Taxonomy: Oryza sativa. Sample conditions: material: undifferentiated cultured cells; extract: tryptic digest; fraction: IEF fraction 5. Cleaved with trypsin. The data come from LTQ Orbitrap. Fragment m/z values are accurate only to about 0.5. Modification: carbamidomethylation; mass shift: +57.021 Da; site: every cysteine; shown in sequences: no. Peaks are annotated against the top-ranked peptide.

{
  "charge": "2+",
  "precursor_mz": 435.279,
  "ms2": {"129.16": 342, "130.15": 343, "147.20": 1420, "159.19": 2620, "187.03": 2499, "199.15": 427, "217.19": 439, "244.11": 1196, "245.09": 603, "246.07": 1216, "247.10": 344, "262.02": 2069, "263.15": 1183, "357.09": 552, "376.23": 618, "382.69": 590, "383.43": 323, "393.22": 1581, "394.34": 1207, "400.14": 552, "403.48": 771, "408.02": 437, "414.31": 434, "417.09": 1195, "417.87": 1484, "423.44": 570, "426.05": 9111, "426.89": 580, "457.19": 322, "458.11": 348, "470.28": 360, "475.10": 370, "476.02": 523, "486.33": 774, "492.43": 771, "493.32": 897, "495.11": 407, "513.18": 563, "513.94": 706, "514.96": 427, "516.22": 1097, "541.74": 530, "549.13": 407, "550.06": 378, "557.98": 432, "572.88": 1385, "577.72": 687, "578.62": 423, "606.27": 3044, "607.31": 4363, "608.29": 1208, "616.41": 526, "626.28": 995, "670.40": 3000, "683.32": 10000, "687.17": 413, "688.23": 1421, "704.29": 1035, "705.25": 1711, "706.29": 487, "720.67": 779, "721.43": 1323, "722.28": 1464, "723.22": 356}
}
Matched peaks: 147.20 [y1] | 357.09 [y3] | 470.28 [y4] | 683.32 [y7] | 187.03 [b2] | 400.14 [b5] | 513.18 [b6] | 159.19 [a2] | 244.11 [y2 or b3] | 626.28 [b7 or y6] | 426.05 [parent-H2O²⁺]
Interpretation: SVGGVLLPK
Probability correct: 0.95
Chemical formula: C40H72N10O11
Intensity explained: 38%
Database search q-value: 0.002
Order not shown by the fragments: S1-V2, G3-V5, L7-P8